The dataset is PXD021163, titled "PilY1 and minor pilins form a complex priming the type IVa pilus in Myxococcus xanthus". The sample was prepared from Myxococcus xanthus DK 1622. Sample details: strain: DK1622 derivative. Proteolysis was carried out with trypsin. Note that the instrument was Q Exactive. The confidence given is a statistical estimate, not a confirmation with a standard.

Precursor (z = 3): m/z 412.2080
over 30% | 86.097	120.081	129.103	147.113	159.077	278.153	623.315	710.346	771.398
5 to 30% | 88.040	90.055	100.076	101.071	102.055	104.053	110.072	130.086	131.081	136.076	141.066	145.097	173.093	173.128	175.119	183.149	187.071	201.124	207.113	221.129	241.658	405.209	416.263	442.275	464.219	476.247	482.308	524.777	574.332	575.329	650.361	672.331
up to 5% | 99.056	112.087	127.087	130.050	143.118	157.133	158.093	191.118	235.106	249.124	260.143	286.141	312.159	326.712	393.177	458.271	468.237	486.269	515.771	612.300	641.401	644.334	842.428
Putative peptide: DALRSEVADMK, very high
Elemental formula: C50H87N15O19S
Mass error: -0.1 ppm
Matched intensity: 52%
Bond coverage: 7 of 10
Neutral mass: 1233.602 Da
Order not fixed by the main ion series: D1-A2, R4-E6
Peak labels: 147.113 is y1, 278.153 is y2, 393.177 is y3, 464.219 is y4, 468.237 is y8^2+, 524.777 is y9^2+, 187.071 is b2, 672.331 is b6, 771.398 is b7, 842.428 is b8, 129.103 is y1-H2O, 130.086 is y1-NH3, 260.143 is y2-H2O, 515.771 is y9-H2O^2+, 88.040 is a1, 159.077 is a2, 644.334 is a6, 286.141 is int(VAD), 486.269 is int(LRSE), 86.097 is immonium L/I, 102.055 is immonium E, 104.053 is immonium M, 112.087 is immonium R-NH3
Probable second peptide in the scan: LSFATER (2+), giving 175.119 is y1, 201.124 is b2, 405.209 is y3, 476.247 is y4, 623.315 is y5, 710.346 is y6